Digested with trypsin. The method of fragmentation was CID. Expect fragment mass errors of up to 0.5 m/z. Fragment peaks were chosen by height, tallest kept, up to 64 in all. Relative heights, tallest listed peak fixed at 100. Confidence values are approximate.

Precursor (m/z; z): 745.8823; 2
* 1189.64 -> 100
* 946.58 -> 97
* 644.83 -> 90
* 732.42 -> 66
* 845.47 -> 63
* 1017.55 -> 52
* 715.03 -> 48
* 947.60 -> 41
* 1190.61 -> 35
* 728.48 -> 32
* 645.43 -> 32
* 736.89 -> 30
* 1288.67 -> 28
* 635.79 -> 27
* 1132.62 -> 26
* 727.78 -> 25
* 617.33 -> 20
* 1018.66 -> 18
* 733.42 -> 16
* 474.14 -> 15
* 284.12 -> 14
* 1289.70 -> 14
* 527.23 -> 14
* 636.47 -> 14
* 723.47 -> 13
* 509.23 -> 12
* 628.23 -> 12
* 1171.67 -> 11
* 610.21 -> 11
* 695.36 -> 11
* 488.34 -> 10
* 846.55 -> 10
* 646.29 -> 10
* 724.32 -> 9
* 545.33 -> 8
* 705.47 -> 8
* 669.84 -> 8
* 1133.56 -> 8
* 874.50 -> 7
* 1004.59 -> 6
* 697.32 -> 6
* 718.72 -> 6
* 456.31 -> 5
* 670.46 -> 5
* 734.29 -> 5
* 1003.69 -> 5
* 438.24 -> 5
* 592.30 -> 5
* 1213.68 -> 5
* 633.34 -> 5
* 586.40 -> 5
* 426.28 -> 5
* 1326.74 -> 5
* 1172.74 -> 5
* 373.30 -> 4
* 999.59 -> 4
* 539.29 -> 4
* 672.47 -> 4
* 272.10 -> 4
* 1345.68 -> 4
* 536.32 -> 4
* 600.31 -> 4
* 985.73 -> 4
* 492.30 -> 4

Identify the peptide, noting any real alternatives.
TTVGDATIDEDILK, probability 0.99

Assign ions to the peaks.
y11 = 1189.64 | y8 = 946.58 | y12++ = 644.83 | y6 = 732.42 | y7 = 845.47 | y9 = 1017.55 | y8 iso1 = 947.60 | y11 iso1 = 1190.61 | parent-H2O++ = 736.89 | y12 = 1288.67 | y12-H2O++ = 635.79 | y10 = 1132.62 | y5 = 617.33 | y9 iso1 = 1018.66 | y6 iso1 = 733.42 | b5 = 474.14 | b3-H2O = 284.12 | y12 iso1 = 1289.70 | b6-H2O = 527.23 | y9++ = 509.23 | b7-H2O = 628.23 | y11-H2O = 1171.67 | y13++ = 695.36 | y4 = 488.34 | y7 iso1 = 846.55 | b6 = 545.33 | y10 iso1 = 1133.56 | b9 = 874.50 | b5-H2O = 456.31 | b12-H2O = 1213.68 | y11-H2O++ = 586.40 | b13-H2O = 1326.74 | y11-H2O iso1 = 1172.74 | y3 = 373.30 | y9-H2O = 999.59 | y5-NH3 = 600.31

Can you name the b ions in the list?
b5, b6 and b9.

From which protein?
Oligopeptide transport system ATP-binding protein (SAMN02745229_00299, A0A1M5QFV2, Butyrivibrio fibrisolvens), residues 353 to 366.